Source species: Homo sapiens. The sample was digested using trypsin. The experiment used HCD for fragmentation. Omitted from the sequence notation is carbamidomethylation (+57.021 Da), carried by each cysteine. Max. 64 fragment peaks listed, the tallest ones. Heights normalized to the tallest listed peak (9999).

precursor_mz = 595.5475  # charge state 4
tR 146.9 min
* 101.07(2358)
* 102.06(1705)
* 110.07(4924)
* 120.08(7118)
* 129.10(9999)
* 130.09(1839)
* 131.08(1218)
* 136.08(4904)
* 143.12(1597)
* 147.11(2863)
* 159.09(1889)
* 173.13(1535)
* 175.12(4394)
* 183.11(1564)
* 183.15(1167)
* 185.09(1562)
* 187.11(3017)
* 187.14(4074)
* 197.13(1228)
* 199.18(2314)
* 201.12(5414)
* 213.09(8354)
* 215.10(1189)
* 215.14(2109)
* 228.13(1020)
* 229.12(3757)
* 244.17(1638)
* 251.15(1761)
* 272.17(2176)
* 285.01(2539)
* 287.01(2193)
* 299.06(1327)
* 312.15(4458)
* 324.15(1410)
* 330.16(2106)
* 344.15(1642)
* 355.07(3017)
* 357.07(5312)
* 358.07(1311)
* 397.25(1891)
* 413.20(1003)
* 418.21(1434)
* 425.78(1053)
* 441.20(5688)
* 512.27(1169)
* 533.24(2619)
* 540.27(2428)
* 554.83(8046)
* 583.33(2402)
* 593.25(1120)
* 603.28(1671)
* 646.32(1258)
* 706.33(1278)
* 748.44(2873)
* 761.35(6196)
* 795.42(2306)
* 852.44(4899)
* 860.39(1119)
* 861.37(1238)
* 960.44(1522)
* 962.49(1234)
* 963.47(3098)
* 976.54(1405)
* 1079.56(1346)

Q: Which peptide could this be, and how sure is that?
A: SAKMDIDVPDVEVQGPDWHLK
Est. probability: 0.99

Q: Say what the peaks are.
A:
y1-H2O 129.10
b7 761.35
int(PDVE) 441.20
imm(H) 110.07
y7 852.44
int(DVP) 312.15
y8-NH3 963.47
y1 147.11
b5 533.24
int(PDVEV) 540.27
y4 583.33
imm(Q) 101.07
y6 795.42
y3 397.25
imm(W) 159.09
y1-NH3 130.09
imm(E) 102.06
int(DID) 344.15
b4 418.21
y9 1079.56
b6 646.32
y8-H2O 962.49
a2 131.08

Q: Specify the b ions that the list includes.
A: b4, b5, b6 and b7.

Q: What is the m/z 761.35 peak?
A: You are looking at b7 at m/z 761.35, which corresponds to the first 7 residues (SAKMDID), charge 1+.

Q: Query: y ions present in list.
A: y1, y3, y4, y6, y7 and y9.